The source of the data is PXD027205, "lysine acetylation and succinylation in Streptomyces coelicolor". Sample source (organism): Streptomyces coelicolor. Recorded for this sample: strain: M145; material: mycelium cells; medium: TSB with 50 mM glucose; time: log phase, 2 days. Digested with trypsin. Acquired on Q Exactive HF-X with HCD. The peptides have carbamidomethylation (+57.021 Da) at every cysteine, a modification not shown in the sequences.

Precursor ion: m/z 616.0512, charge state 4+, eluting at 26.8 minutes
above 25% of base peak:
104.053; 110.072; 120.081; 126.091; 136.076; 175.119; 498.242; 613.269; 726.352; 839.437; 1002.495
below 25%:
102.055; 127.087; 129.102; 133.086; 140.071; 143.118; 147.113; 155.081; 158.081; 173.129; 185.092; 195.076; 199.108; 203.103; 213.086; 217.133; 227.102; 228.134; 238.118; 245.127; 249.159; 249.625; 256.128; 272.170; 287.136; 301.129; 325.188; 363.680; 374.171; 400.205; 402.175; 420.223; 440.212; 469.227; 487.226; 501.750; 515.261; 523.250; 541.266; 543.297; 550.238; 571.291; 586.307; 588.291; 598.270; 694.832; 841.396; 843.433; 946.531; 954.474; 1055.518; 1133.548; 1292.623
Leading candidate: ETGK(ac)TYHITPGTMYLLDGHER [90%]
Error: +0.5 ppm
Share of listed intensity explained: 72%
Backbone bonds with an ion: 9 of 20
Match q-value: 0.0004
Fragment matches: 102.06 (a1+); 104.05 (M immonium); 110.07 (H immonium); 126.09 (K(ac)-NH3 immonium); 127.09 (internal PG-CO); 136.08 (Y immonium); 143.12 (K(ac) immonium); 155.08 (internal PG); 175.12 (y1+); 199.11 (internal TP); 203.10 (a2+); 213.09 (b2-H2O+); 228.13 (internal GK(ac)); 238.12 (internal TPG-H2O); 249.63 (y4++); 256.13 (internal TPG); 287.14 (b7+++); 301.13 (internal YH); 363.68 (y6++); 402.18 (internal TYH); 420.22 (y7++); 440.21 (b4-H2O+); 498.24 (y4+); 501.75 (y8++); 515.26 (internal TYHI); 541.27 (b5-H2O+); 613.27 (y5+); 694.83 (y12++); 726.35 (y6+); 839.44 (y7+); 954.47 (b8-H2O+); 1002.50 (y8+); 1055.52 (b9-H2O+); 1133.55 (y9+)